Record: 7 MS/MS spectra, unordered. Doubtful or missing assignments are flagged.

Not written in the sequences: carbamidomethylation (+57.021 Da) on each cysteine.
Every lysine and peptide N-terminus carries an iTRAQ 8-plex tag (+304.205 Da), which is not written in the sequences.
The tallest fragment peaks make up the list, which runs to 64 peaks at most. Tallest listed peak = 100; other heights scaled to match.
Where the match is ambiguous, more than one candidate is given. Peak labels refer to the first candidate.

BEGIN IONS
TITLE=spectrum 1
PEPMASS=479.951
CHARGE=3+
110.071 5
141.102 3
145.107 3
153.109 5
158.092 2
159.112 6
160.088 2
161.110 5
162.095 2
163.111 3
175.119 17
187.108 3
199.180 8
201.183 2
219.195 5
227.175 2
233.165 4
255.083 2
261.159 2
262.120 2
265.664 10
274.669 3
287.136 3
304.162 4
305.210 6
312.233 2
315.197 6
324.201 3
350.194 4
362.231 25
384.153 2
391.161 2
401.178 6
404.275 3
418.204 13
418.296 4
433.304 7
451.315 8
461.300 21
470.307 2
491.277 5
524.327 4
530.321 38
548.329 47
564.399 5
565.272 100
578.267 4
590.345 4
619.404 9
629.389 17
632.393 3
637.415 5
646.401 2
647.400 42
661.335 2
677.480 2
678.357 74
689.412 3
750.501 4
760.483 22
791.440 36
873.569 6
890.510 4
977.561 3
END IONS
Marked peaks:
- y(1)-NH3, 158.092
- internal-VS-CO, 159.112
- y(1), 175.119
- internal-VS, 187.108
- internal-LL-CO, 199.180
- internal-LL, 227.175
- internal-LF-CO, 233.165
- internal-LF, 261.159
- internal-FN, 262.120
- y(2)-NH3, 287.136
- y(2), 304.162
- whole tag, 305.210
- b(1), 362.231
- internal-FNQ(deam), 391.161
- y(3)-NH3, 401.178
- y(3), 418.204
- a(2), 433.304
- b(2), 461.300
- b(3)-H2O, 530.321
- b(3), 548.329
- y(4), 565.272
- a(4), 619.404
- b(4)-H2O, 629.389
- b(4), 647.400
- y(5)-NH3, 661.335
- y(5), 678.357
- b(5), 760.483
- y(6), 791.440
- b(6), 873.569
- y(7), 890.510
Best candidate: GVSVLLFNQ(deam)R
Match probability: 0.99
PTMs: deamidation on Q9
Protein: RNA helicase (PHATRDRAFT_27821, B7G0R3)
Order taken from the database: none

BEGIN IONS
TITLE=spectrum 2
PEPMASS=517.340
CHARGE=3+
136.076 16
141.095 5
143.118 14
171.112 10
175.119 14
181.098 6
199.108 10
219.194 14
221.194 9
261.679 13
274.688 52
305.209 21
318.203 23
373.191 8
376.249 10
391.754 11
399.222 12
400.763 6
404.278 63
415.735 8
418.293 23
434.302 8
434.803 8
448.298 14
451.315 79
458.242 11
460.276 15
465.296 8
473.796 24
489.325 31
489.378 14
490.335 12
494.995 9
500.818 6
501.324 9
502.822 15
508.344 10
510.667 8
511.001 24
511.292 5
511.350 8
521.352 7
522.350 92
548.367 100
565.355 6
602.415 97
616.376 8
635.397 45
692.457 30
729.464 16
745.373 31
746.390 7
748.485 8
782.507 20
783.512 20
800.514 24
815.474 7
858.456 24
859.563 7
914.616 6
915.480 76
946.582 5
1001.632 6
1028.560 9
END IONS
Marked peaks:
- internal-PT-CO, 171.112
- internal-PT-H2O, 181.098
- internal-PT, 199.108
- y(2) 2+, 274.688
- whole tag, 305.209
- y(3) 2+, 318.203
- b(1), 376.249
- internal-PTIS, 399.222
- y(1), 451.315
- y(6) 2+, 473.796
- precursor-H2O 3+, 510.667
- precursor-H2O 3+ isotope, 511.001
- y(2), 548.367
- b(3), 602.415
- y(3), 635.397
- y(4), 748.485
- b(5)-H2O, 782.507
- b(5)-H2O isotope, 783.512
- b(5), 800.514
- y(6), 946.582
Best candidate: ALLPTISPK with an M+2 precursor
Match probability: 0.99
PTMs: only the fixed ones
Protein: phosphatidate cytidylyltransferase (PHATRDRAFT_7678, B7GA50)
Order taken from the database: P4-T5

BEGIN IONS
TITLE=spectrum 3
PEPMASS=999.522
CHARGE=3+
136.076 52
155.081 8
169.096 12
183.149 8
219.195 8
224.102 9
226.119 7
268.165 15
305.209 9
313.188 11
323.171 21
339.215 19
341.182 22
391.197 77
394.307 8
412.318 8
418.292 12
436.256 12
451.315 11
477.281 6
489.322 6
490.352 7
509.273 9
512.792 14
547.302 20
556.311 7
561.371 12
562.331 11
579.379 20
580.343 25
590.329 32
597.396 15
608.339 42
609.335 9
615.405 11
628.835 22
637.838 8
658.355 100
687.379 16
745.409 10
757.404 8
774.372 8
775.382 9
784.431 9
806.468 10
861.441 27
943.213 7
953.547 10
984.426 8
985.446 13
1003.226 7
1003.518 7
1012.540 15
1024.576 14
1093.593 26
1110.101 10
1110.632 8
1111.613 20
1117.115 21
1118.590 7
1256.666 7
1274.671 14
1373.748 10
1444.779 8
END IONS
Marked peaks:
- Y immonium, 136.076
- internal-PAG, 226.119
- internal-IPG, 268.165
- internal-PGSV, 341.182
- y(4), 391.197
- b(1), 418.292
- internal-PGLPA, 436.256
- y(7), 658.355
- b(5), 806.468
- b(6), 953.547
- b(7), 1024.576
- b(8)-H2O, 1093.593
- b(8), 1111.613
- b(9)-H2O, 1256.666
- b(9), 1274.671
- b(10), 1373.748
- b(11), 1444.779
Best candidate: LAM(ox)LGFASYVANYYIPGSVPGLPAGF with an M+1 precursor
Match probability: 0.70
Also possible: LAM(ox)LGFASYVAN(deam)YYIPGSVPGLPAGF (confidence 0.10); LAM(ox)LGFASYVANYIYPGSVPGLPAGF with an M+1 precursor (confidence 0.05)

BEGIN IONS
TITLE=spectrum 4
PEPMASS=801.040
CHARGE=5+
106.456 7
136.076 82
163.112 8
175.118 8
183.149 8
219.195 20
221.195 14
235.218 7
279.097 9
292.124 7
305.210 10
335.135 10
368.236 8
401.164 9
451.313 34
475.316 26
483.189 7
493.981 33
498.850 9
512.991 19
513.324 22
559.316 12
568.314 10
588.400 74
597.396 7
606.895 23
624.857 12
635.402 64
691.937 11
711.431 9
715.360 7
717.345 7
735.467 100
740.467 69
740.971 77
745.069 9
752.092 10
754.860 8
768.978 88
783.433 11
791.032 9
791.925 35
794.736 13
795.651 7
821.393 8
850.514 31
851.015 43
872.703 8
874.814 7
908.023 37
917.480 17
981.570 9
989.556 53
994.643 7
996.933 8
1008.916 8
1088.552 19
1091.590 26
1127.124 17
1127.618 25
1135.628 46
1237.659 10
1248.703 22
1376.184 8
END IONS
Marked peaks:
- Y immonium, 136.076
- internal-YD, 279.097
- whole tag, 305.210
- internal-YNG, 335.135
- internal-PSSE, 401.164
- y(1), 451.313
- b(2), 475.316
- internal-GFYD, 483.189
- y(8) 3+, 493.981
- y(3) 2+, 498.850
- y(9) 3+, 512.991
- y(9) 3+ isotope, 513.324
- b(3), 588.400
- y(5) 2+, 606.895
- y(6) 2+, 635.402
- y(7) 2+, 691.937
- b(4), 735.467
- y(8) 2+, 740.467
- y(8) 2+ isotope, 740.971
- y(9) 2+, 768.978
- y(10) 2+, 850.514
- y(10) 2+ isotope, 851.015
- y(11) 2+, 908.023
- y(19) 3+, 917.480
- y(12) 2+, 989.556
- y(24) 3+, 1088.552
- y(14) 2+, 1091.590
- y(15) 2+, 1127.124
- y(15) 2+ isotope, 1127.618
- b(8), 1135.628
- b(9), 1248.703
Best candidate: GIIFPSSEIYNGYAGFYDYGPLGSELKK with an M+3 precursor
Match probability: 0.90
Also possible: GIIFPSSEIYN(deam)GYAGFYDYGPLGSELKK with an M+2 precursor (confidence 0.05)
PTMs: only the fixed ones
Protein: Glycine--tRNA ligase (PTTT1_LOCUS29598, A0A8J9X4R1)
Order taken from the database: G1-I2, P5-E8, Y10-Y13, G15-F16, S24-E25, L26-K27

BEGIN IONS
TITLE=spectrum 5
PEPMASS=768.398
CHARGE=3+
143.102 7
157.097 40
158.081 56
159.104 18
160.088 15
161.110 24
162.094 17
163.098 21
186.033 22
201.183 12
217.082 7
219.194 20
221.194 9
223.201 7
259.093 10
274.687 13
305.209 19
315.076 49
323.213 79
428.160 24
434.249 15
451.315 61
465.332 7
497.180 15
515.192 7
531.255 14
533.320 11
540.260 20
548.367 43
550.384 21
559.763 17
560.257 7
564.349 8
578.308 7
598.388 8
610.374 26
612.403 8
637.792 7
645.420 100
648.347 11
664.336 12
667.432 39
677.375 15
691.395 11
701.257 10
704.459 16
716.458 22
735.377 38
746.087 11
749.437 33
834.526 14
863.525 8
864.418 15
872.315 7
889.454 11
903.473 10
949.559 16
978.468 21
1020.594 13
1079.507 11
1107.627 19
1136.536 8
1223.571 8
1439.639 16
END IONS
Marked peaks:
- y(2) 2+, 274.687
- whole tag, 305.209
- y(3) 2+, 323.213
- b(1), 434.249
- y(1), 451.315
- b(2), 533.320
- y(2), 548.367
- y(3), 645.420
- b(3), 648.347
- y(4), 716.458
- b(4), 735.377
- y(5), 863.525
- b(5), 864.418
- b(6), 978.468
- b(7), 1079.507
- b(8), 1136.536
- b(9), 1223.571
- b(11), 1439.639
Best candidate: EVDSENTGSSEFAPPK with an M+1 precursor
Match probability: 0.99
PTMs: only the fixed ones
Protein: SGNH hydrolase-type esterase domain-containing protein (PHATRDRAFT_bd1252, B7S3S6)
Order taken from the database: S10-E11

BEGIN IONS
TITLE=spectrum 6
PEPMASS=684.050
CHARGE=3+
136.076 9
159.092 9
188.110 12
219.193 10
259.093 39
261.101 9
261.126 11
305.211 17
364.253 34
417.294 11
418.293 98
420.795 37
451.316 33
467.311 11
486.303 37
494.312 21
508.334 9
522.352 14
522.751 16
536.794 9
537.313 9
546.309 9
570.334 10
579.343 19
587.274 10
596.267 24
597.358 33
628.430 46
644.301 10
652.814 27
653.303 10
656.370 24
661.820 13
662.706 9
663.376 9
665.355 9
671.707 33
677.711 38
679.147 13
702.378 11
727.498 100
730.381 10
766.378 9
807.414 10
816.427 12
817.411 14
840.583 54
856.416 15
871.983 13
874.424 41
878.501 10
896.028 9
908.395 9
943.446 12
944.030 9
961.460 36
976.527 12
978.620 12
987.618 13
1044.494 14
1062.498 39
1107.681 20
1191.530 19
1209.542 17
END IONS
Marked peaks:
- internal-IM(ox), 261.126
- whole tag, 305.211
- b(1), 418.293
- y(4), 486.303
- y(10)-H2O 2+, 522.751
- internal-PLVIM(ox), 570.334
- y(11)-H2O 2+, 596.267
- b(3), 628.430
- y(12)-H2O 2+, 652.814
- y(12)-NH3 2+, 653.303
- y(12) 2+, 661.820
- precursor-H2O 3+, 677.711
- y(6), 702.378
- b(4), 727.498
- y(15)-H2O 2+, 807.414
- y(15) 2+, 816.427
- y(7), 817.411
- b(5), 840.583
- y(8)-H2O, 856.416
- y(8), 874.424
- y(9)-H2O, 943.446
- y(9), 961.460
- b(6), 987.618
- y(10)-H2O, 1044.494
- y(10), 1062.498
- y(11)-H2O, 1191.530
- y(11), 1209.542
Best candidate: IPLVIM(ox)TSGDTDPLTR with an M+1 precursor
Match probability: 0.99
PTMs: oxidation on M6
Protein: UTP-monosaccharide-1-phosphate uridylyltransferase (PTTT1_LOCUS34389, A0A8J9T0J6)
Order taken from the database: P2-L3, T11-D12, P13-R16

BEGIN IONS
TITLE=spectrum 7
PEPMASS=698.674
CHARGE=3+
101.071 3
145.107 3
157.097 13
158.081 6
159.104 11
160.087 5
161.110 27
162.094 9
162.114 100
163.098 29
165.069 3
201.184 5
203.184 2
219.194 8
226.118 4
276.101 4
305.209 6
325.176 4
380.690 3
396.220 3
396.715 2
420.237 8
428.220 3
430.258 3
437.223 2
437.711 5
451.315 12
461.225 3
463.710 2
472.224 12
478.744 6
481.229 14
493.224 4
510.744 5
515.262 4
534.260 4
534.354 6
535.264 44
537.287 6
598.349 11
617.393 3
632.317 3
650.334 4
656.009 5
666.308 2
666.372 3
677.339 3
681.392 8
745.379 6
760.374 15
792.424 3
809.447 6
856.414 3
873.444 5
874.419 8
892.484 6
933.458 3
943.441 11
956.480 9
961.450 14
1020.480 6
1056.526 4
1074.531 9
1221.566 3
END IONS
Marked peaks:
- Q immonium, 101.071
- whole tag, 305.209
- b(1), 420.237
- y(4) 2+, 437.223
- y(1), 451.315
- y(5)-CH4SO 2+, 478.744
- y(5) 2+, 510.744
- b(2), 535.264
- b(3), 632.317
- precursor-CH4SO 3+, 677.339
- y(3), 745.379
- b(4), 760.374
- b(5)-H2O, 856.414
- y(4), 873.444
- b(5), 874.419
- a(6), 933.458
- b(6)-H2O, 943.441
- y(5)-CH4SO, 956.480
- b(6), 961.450
- y(5), 1020.480
- b(7)-H2O, 1056.526
- b(7), 1074.531
- b(8), 1221.566
Best candidate: DDPQNSIM(ox)QM(diox)MK
Match probability: 0.55
Also possible: DDPQNSIM(ox)QMM(diox)K (confidence 0.30)
Protein: CS domain-containing protein (PTTT1_LOCUS4428, A0A8J9SNE4)

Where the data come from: The sample originates from Phaeodactylum tricornutum. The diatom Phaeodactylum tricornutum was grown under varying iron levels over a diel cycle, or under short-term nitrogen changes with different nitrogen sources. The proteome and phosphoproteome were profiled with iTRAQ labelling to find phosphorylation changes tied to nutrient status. The sample was digested using trypsin. The mass spectrometer used for acquisition was LTQ Orbitrap Velos.